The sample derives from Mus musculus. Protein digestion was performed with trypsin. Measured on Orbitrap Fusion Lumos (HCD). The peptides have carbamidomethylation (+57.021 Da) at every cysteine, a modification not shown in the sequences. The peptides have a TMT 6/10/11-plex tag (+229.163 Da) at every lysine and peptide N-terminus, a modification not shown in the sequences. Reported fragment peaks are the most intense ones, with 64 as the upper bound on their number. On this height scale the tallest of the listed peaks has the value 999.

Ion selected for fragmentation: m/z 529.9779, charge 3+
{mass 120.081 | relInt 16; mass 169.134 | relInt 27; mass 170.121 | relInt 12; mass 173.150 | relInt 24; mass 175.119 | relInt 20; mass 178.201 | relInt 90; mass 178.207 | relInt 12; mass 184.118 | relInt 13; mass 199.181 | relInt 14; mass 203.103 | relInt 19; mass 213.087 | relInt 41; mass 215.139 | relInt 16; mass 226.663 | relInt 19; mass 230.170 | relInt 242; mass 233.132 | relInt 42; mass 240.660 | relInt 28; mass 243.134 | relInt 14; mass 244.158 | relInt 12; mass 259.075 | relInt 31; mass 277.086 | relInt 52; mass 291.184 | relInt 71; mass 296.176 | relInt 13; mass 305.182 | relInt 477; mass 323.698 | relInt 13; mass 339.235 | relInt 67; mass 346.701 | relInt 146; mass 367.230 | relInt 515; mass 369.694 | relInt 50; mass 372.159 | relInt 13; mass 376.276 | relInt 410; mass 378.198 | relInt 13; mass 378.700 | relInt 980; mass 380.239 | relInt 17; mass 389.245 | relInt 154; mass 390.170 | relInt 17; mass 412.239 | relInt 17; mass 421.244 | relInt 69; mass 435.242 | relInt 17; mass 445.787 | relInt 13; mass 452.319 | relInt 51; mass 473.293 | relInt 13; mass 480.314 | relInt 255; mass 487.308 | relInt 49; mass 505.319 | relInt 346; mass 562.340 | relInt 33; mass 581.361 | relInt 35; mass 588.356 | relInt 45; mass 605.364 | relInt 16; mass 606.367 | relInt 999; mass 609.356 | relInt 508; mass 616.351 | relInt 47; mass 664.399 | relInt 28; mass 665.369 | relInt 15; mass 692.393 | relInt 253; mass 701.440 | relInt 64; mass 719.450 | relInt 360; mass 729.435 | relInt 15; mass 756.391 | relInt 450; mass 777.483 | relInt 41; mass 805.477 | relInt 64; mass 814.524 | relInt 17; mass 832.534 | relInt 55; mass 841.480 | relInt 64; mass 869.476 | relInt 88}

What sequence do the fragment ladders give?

For the precursor at m/z 529.9779 in charge state 3+, the neutral mass is 1586.912 Da.

Take water plus a proton (19.018) as the start and read the y series from the C-terminus:
y1 376.276: +357.258 = K(+229.16)
y2 505.319: +129.043 = E
y3 606.367: +101.048 = T
y4 719.450: +113.083 = L/I
y5 832.534: +113.084 = L/I
Last y ion to MH+: 755.39 = a gap, not read here

Here is the b series, read from the N-terminus and starting from a proton (1.007):
b1 367.230: +366.223 = H with the terminal +229.16
b2 480.314: +113.084 = L/I
b3 609.356: +129.042 = E
b4 756.391: +147.035 = M(+15.99)
b5 869.476: +113.085 = L/I

The peptide HIEM(ox)ILTEK is the match, with a theoretical mass of 1586.911 Da. The ladders do not distinguish L from I.

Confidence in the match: high
Ion assignments:
y1 376.276
y2 505.319
y3 606.367
y4 719.450
y5 832.534
b1 367.230
b1++ 184.118
b2 480.314
b2++ 240.660
b3 609.356
b3++ 305.182
b4 756.391
b4++ 378.700
b5 869.476
b5++ 435.242
y2-H2O 487.308
y2-H2O++ 244.158
y3-H2O 588.356
y4-H2O 701.440
y5-H2O 814.524
b3-H2O++ 296.176
b4-CH4SO 692.393
b4-H2O++ 369.694
b5-CH4SO 805.477
a1 339.235
a2 452.319
a3 581.361
a5 841.480
int(LT) 215.139
int(IE) 243.134
int(EM(ox)-H2O) 259.075
int(EM(ox)) 277.086
int(IEM(ox)-H2O) 372.159
int(IEM(ox)) 390.170
intact tag 230.170